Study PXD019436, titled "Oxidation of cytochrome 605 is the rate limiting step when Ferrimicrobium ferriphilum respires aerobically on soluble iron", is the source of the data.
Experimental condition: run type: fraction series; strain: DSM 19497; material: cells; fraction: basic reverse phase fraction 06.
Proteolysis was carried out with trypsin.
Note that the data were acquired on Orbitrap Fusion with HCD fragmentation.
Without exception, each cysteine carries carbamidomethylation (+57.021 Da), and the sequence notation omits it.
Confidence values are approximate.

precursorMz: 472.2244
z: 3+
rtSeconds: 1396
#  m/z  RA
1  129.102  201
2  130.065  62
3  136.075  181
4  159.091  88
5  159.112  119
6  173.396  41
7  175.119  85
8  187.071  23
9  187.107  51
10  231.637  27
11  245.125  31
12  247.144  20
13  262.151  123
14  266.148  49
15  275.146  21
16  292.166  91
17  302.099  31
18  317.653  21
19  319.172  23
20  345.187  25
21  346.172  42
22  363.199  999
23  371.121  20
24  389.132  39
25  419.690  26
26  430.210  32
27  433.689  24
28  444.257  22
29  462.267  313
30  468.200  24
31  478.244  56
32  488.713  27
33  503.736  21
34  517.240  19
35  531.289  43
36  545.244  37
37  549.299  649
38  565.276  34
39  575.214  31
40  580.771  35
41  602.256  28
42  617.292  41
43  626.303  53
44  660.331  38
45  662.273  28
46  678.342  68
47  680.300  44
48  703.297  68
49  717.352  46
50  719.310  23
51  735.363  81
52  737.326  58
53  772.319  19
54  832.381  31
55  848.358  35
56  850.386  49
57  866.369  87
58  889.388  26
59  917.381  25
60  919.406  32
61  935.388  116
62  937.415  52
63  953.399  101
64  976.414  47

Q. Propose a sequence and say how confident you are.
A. YKWSN[Deamidated]GESVTSR (almost certain, 99%)

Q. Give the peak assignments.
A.
363.199  y3
549.299  y5
462.267  y4
136.075  imm(Y)
262.151  y2
159.112  int(SV-CO)
935.388  b8-H2O
953.399  b8
292.166  b2
159.091  imm(W)
866.369  b7
175.119  y1
735.363  y7
678.342  y6
737.326  b6
478.244  b3
626.303  y11(2+)
937.415  y9
187.107  int(SV)
850.386  y8
266.148  y5-H2O(2+)
717.352  y7-H2O
680.300  b5
531.289  y5-H2O
346.172  y3-NH3
617.292  y11-H2O(2+)
389.132  int(SN[Deamidated]GE)
660.331  y6-H2O
848.358  b7-H2O
565.276  b4
919.406  y9-H2O
302.099  int(N[Deamidated]GE)
245.125  y2-NH3
832.381  y8-H2O
231.637  y4(2+)
345.187  y3-H2O
433.689  b7(2+)
468.200  b8-H2O(2+)
719.310  b6-H2O
187.071  int(GE)
444.257  y4-H2O
517.240  int(KWSN[Deamidated])

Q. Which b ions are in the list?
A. b2, b3, b4, b5, b6, b7 and b8.

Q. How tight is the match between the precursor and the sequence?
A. The error is -0.8 ppm relative to the theoretical m/z of 472.2248.

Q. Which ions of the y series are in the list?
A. y1, y2, y3, y4, y5, y6, y7, y8, y9 and y11.

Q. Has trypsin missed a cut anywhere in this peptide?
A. No cut occurred after K2, so the count is 1.